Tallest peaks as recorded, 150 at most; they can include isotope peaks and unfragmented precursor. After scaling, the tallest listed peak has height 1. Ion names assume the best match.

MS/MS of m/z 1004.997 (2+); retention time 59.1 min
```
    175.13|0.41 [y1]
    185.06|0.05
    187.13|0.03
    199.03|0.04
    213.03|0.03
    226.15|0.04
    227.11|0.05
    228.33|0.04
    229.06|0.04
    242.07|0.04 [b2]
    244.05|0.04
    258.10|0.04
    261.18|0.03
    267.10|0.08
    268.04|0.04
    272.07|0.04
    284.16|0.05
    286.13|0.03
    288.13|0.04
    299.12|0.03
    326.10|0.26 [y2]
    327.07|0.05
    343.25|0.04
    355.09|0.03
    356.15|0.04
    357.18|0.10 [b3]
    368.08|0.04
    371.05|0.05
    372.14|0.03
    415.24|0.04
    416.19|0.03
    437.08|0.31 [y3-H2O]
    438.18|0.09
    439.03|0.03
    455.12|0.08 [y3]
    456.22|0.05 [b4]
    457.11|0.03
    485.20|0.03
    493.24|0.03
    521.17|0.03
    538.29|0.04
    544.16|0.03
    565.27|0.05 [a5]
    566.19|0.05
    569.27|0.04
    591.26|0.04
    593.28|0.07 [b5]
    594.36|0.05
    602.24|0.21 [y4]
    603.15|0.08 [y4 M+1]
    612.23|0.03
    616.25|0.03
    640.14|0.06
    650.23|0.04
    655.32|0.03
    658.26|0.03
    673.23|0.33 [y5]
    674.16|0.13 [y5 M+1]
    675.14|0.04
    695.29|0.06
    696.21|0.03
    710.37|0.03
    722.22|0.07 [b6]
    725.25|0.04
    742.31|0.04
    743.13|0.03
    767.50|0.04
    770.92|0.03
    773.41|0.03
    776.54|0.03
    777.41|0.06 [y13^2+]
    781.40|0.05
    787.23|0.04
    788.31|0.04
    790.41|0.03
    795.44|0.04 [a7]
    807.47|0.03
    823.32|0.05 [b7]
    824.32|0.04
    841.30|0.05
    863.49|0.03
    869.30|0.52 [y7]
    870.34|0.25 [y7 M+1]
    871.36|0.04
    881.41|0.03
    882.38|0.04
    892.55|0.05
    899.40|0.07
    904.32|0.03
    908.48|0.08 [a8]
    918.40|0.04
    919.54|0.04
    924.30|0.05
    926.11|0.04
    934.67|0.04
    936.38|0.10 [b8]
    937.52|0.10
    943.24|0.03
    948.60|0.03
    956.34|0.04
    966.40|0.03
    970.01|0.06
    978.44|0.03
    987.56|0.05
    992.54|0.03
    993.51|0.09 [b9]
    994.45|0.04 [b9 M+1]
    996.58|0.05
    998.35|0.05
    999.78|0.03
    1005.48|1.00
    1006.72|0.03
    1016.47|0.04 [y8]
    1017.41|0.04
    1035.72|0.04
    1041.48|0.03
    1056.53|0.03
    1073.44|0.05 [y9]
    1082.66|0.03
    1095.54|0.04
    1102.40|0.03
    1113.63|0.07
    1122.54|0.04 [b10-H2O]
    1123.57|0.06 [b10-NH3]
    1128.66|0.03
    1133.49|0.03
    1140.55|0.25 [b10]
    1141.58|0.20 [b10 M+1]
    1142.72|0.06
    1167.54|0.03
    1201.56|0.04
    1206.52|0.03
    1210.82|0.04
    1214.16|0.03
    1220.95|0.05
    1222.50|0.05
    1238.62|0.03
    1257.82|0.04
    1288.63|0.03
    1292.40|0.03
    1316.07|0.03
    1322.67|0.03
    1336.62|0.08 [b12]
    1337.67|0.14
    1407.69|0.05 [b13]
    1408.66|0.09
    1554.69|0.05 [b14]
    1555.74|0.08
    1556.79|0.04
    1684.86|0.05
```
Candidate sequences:
1) LKDVHETLGFPVAFEC[Trioxidation]R (90%)
Chemical formula: C89H137N23O28S | Theoretical neutral mass: 2007.9724 Da | Intensity explained: 42% | Species: Homo sapiens | Measured neutral mass: 2007.979 Da | Residues whose order the peaks leave open: L1-K2, P11-V12

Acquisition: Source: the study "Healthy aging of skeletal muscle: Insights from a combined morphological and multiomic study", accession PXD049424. The sample derives from Homo sapiens. Cryosections lysed in SDS buffer with sonication, reduced (TCEP), alkylated (IAA), S-Trap trypsin digestion; nano-LC C18 120 min gradient, DIA acquisition on Orbitrap with iRT standards; MaxQuant library-based LFQ. Experimental condition: material: skeletal muscle biopsy; clinical group: healthy (no neuromuscular disorder); extract: whole tissue protein lysate, tryptic digest. Proteolytic enzyme: trypsin. The instrument in this experiment was Orbitrap Fusion Lumos; ions were fragmented by HCD. Expect fragment mass errors of up to 0.5 m/z.